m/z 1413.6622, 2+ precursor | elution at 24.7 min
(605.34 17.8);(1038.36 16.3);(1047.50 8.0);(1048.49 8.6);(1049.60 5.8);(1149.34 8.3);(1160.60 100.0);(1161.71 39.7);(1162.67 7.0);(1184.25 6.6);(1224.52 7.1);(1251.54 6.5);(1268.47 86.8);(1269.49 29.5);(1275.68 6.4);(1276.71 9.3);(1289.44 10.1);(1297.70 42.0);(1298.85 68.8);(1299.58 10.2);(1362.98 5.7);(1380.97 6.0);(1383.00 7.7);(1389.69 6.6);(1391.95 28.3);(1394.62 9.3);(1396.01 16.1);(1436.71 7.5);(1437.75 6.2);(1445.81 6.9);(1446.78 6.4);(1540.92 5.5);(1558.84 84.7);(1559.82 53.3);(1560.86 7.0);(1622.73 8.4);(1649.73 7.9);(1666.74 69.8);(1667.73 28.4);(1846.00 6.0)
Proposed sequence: TEPMAWNETADLGLDIGAQGEPLGYR + a sodium ion in place of a proton (+21.982 Da) (site open) - 0.40
Observed mass: 2825.310 Da
Ion assignments: 605.34 -> y5, 1047.50 -> y10, 1149.34 -> y21^2, 1160.60 -> y11, 1161.71 -> y11 13C, 1251.54 -> b11-17, 1268.47 -> b11, 1269.49 -> b11 13C, 1275.68 -> y12, 1298.85 -> y24^2, 1362.98 -> y25^2, 1445.81 -> y14, 1446.78 -> y14 13C, 1540.92 -> y15-18, 1558.84 -> y15, 1559.82 -> y15 13C, 1649.73 -> b15-17, 1666.74 -> b15, 1667.73 -> b15 13C, 1846.00 -> y18

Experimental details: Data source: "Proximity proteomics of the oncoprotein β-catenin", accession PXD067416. Taxon: Homo sapiens. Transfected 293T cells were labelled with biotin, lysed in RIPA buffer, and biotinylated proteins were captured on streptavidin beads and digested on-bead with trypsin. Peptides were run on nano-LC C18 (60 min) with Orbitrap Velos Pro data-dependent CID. Experimental condition: strain: HEK293T; material: cells, streptavidin pull-down of biotinylated proteins; genotype: BioID-CTNNB1 fusion, transient; treatment: biotin; dose: 50 µM biotin; time: 18 h biotin labelling; medium: DMEM with 10% fetal bovine serum. The proteins had been digested by trypsin. Instrument and fragmentation method: LTQ Orbitrap Velos, CID. Fragment m/z values are accurate only to about 0.5.